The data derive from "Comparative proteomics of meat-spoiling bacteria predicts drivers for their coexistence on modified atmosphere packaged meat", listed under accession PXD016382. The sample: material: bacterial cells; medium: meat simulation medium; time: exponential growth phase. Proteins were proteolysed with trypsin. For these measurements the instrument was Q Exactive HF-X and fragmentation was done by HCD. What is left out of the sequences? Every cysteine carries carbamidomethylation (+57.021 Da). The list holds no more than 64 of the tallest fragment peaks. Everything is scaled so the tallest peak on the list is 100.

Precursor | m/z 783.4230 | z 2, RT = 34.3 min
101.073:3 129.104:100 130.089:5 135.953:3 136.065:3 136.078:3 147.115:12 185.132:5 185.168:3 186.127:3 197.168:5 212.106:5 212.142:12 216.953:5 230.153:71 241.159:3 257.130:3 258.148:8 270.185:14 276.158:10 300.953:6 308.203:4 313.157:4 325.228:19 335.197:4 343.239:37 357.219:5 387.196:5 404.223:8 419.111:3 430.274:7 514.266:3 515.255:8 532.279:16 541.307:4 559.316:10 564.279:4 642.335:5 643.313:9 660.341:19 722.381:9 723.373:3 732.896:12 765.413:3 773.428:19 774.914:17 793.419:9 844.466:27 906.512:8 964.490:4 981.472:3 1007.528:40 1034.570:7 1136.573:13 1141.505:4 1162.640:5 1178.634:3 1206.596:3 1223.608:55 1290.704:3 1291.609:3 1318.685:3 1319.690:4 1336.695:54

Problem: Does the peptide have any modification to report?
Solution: No modification to report.

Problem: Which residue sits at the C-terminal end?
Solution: Lysine, symbol K.

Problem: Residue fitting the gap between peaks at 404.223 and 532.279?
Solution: The gap amounts to 128.056; the matching residue is glutamine (Q) at residue mass 128.059.

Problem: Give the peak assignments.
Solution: {"y1+ +K": 147.115, "y2+ +E": 276.158, "y3+ +Q": 404.223, "y4+ +Q": 532.279, "y5+ +Q": 660.341, "y6+ +L": 773.428, "y7+ +A": 844.466, "y8+ +Y": 1007.528, "y9+ +E": 1136.573, "y10+ +S": 1223.608, "y11+ +L": 1336.695, "y12++ +K": 732.896, "b2+ +TK": 230.153, "b3+ +L": 343.239, "b4+ +S": 430.274, "b5+ +E": 559.316, "b6+ +Y": 722.381, "b7+ +A": 793.419, "b8+ +L": 906.512, "b9+ +Q": 1034.570, "y1-H2O+": 129.104, "y1-NH3+": 130.089, "y2-H2O+": 258.148, "y3-NH3+": 387.196, "y4-H2O+": 514.266, "y4-NH3+": 515.255, "y5-H2O+": 642.335, "y5-NH3+": 643.313, "y11-H2O+": 1318.685, "b2-H2O+": 212.142, "b3-H2O+": 325.228, "b5-H2O+": 541.307, "precursor-NH3++": 774.914, "AL internal": 185.132, "QQ internal": 257.130, "Q immonium": 101.073, "Y immonium": 136.078, "y11-H2O+ isotope": 1319.690}

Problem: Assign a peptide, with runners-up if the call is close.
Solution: TKLSEYALQQQEK
Assignment confidence: high, 99%
Other possibilities: n/a

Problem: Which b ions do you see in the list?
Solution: b2, b3, b4, b5, b6, b7, b8 and b9.

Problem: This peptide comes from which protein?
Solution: Small ribosomal subunit protein uS4 (rpsD, A0A1D2KMZ7, Brochothrix thermosphacta), residues 42 to 54.